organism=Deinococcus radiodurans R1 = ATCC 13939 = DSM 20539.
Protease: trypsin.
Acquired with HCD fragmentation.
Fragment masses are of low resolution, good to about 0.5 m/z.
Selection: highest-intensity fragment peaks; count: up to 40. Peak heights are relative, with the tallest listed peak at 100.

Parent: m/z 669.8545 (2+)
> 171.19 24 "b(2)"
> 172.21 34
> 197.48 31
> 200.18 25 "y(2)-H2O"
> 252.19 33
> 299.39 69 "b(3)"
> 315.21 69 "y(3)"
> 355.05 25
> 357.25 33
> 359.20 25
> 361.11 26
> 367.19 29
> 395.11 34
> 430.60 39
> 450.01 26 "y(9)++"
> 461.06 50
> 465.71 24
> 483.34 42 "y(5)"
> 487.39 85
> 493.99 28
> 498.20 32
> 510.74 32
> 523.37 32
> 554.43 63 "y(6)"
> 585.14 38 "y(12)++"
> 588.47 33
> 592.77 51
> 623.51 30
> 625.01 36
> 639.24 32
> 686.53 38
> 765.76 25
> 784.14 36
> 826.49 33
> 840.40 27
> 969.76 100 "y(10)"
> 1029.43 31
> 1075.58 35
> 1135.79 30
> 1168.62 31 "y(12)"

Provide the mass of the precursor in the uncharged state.
1337.694 Da. Working: subtract the proton mass 1.00728 from the m/z, then multiply by 2.

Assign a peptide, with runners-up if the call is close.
{"VAQAADTQAPAPAK": 0.99}

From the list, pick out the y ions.
y3, y5, y6, y9, y10 and y12.

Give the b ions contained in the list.
b2 and b3.